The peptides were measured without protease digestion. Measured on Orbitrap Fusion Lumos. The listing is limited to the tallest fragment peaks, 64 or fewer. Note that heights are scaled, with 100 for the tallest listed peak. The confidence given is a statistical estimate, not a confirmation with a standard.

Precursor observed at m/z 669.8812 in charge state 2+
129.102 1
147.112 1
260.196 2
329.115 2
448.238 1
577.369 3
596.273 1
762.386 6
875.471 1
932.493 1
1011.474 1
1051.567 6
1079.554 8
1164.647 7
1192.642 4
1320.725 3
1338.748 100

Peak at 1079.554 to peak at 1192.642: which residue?
Gap: 113.088 | Match: leucine or isoleucine (L/I) | Residue mass: 113.084

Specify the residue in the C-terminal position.
Lysine, written K.

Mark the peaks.
ion	m/z
y1 +K	147.112
y2 +I	260.196
y5 +IGF	577.369
b6	762.386
b7 +I	875.471
b8 +G	932.493
b9 +F	1079.554
b10 +I	1192.642
y1-H2O	129.102
y10-H2O	1164.647
a9	1051.567
precursor	1338.748

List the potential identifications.
RQYAKDIGFIK
Confidence: 99%

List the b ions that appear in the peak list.
b6, b7, b8, b9 and b10.

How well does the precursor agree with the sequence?
The mass error is +1.7 ppm, as the calculated m/z is 669.8801.

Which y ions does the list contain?
y1, y2 and y5.